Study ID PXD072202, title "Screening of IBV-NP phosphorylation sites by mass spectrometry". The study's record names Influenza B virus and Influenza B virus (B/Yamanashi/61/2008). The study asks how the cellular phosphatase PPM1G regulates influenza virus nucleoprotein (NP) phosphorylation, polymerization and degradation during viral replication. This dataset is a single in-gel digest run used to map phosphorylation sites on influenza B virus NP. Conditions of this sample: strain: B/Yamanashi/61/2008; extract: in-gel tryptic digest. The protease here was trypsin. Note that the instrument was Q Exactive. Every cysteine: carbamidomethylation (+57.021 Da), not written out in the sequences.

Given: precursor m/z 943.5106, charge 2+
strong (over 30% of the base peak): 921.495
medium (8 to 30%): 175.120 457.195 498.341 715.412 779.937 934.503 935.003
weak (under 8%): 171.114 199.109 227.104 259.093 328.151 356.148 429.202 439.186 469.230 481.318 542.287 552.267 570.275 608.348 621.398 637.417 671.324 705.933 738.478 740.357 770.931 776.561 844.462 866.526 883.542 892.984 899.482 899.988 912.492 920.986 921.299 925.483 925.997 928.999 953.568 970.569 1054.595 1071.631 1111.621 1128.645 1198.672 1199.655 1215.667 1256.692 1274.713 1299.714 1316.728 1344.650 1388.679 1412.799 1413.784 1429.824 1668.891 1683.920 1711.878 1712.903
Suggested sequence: TPEEITSGTSGTARPIIR
Conf.: 0.80
Precursor neutral mass: 1885.007 Da
Ion assignments:
171.114	a2
175.120	y1
199.109	b2
227.104	internal PE
259.093	internal EE
328.151	b3
356.148	internal PEE
429.202	a4
439.186	b4-H2O
457.195	b4
469.230	internal PEEI
481.318	y4-NH3
498.341	y4
542.287	a5
552.267	b5-H2O
570.275	b5
608.348	y12++
637.417	y5-NH3
671.324	b6
715.412	y14++
740.357	b7-H2O
770.931	y15-H2O++
779.937	y15++
844.462	y16++
866.526	y8-NH3
883.542	y8
892.984	y17++
934.503	precursor-H2O++
935.003	precursor-NH3++
953.568	y9-NH3
970.569	y9
1054.595	y10-NH3
1071.631	y10
1111.621	y11-NH3
1128.645	y11
1198.672	y12-NH3
1215.667	y12
1299.714	y13-NH3
1316.728	y13
1388.679	b14
1412.799	y14-NH3
1429.824	y14
1711.878	b17